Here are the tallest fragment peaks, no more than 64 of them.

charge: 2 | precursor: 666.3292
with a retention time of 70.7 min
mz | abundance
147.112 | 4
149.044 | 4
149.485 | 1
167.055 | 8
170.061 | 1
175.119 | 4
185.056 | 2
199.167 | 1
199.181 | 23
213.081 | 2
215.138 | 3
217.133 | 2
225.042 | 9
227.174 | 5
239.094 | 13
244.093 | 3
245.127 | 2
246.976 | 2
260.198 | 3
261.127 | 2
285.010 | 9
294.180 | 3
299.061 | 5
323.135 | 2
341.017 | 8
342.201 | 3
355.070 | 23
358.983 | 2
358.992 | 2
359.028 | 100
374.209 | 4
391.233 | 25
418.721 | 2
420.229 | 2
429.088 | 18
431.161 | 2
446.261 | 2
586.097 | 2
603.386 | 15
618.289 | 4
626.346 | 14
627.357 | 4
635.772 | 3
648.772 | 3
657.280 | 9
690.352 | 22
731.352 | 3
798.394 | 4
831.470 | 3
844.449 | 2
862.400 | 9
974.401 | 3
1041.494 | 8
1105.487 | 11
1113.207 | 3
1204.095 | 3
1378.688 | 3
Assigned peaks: y1 (147.112), y2 (260.198), y4 (446.261), y6 (690.352), y8 (862.400), y10 (1105.487), b2 (227.174), b3 (342.201), a2 (199.181)
Peptide matches:
* LLDQGDPM(ox)GEIK (almost certain)
Matched intensity: 19%
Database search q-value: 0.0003
Species: Bdellovibrio bacteriovorus

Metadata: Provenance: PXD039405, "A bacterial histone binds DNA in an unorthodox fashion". Sample conditions: organism: Bdellovibrio bacteriovorus; material: cells; extract: whole cell extract; method: Q Exactive, HCD, 120 min gradient. Protease used: trypsin. Fragmentation | HCD.